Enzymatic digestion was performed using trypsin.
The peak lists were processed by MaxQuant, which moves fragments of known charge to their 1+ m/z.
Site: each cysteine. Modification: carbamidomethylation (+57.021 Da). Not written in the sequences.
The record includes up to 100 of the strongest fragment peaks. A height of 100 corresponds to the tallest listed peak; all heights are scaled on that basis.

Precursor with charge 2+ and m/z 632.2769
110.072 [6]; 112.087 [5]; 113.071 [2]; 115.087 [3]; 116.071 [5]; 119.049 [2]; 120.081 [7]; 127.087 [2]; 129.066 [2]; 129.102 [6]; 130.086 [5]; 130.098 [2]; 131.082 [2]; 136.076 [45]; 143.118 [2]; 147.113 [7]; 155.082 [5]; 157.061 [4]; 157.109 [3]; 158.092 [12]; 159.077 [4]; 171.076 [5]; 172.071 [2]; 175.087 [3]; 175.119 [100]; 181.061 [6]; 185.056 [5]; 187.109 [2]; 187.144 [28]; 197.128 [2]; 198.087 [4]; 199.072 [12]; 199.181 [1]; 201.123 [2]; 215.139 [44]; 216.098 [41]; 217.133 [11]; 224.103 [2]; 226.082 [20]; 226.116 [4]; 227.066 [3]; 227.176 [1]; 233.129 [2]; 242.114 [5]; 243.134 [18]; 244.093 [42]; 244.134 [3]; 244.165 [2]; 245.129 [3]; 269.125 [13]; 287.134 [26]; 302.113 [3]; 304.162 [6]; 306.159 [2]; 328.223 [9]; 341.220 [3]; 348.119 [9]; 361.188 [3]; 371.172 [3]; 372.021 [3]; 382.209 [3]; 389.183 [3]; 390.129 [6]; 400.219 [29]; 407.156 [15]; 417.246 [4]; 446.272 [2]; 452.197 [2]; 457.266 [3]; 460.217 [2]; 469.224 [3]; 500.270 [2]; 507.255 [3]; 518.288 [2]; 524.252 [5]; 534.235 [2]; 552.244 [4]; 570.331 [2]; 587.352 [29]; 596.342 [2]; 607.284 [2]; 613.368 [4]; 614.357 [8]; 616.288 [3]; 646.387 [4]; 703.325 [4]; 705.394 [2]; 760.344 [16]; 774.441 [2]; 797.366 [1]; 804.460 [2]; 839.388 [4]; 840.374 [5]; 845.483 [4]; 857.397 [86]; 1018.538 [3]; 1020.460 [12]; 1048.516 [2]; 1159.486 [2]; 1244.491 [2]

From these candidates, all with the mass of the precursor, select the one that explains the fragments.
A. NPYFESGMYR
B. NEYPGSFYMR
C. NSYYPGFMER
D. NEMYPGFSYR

(B)
Ion types: b and y; matched: 2 for A, 10 for B, 2 for C and 3 for D.

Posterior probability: 99%
Assignments:
y(1): 175.119
y(7): 857.397
immonium Y: 136.076
b(2): 244.093
a(2): 216.098
b(2)-H2O: 226.082
y(6): 760.344
b(3): 407.156
y(8): 1020.460
y(1)-NH3: 158.092
immonium F: 120.081
b(3)-NH3: 390.129
y(7)-NH3: 840.374
int PG: 155.082
int PGS: 242.114
immonium R-NH3: 112.087
y(5): 703.325
y(7)-H2O: 839.388
int PGSFY: 552.244
y(1)-H2O: 157.109
y(3): 469.224
y(4): 616.288
b(2)-NH3: 227.066
int PGSF: 389.183
int PGS-H2O: 224.103
y(3)-NH3: 452.197
int PG-CO: 127.087
y(2): 306.159